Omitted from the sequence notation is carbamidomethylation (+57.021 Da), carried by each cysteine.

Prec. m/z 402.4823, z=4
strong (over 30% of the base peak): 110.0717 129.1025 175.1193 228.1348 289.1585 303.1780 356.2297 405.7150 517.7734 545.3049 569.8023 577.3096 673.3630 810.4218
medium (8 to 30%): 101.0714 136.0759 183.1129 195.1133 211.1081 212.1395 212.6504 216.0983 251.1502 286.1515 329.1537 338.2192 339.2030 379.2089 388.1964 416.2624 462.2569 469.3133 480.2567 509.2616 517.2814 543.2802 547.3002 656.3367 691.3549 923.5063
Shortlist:
* KVQISQLHQEIQR (0.99)
Modifications: none
Calculated mass: 1605.8951 Da
Organism: Homo sapiens
Observed mass: 1605.900 Da
Fragment ions: 673.3630 -> y(5); 175.1193 -> y(1); 405.7150 -> y(6)^2+; 110.0717 -> H immonium; 810.4218 -> y(6); 356.2297 -> b(3); 303.1780 -> y(2); 545.3049 -> y(4); 517.7734 -> y(8)-NH3^2+; 228.1348 -> int. VQ; 569.8023 -> y(9)^2+; 338.2192 -> b(3)-H2O; 216.0983 -> int. SQ; 469.3133 -> b(4); 517.2814 -> y(8)-H2O^2+; 251.1502 -> int. LH; 416.2624 -> y(3); 462.2569 -> y(7)^2+; 379.2089 -> int. QLH; 339.2030 -> b(3)-NH3; 286.1515 -> y(2)-NH3; 923.5063 -> y(7); 101.0714 -> Q immonium; 656.3367 -> y(5)-NH3

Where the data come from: The sample material stems from Homo sapiens. Conditions of this sample: material: stimulated saliva; extract: LysC and trypsin digest; method: nano-LC C18 reversed phase, Q Exactive HF, top12 DDA HCD. Note that fragmentation was by HCD.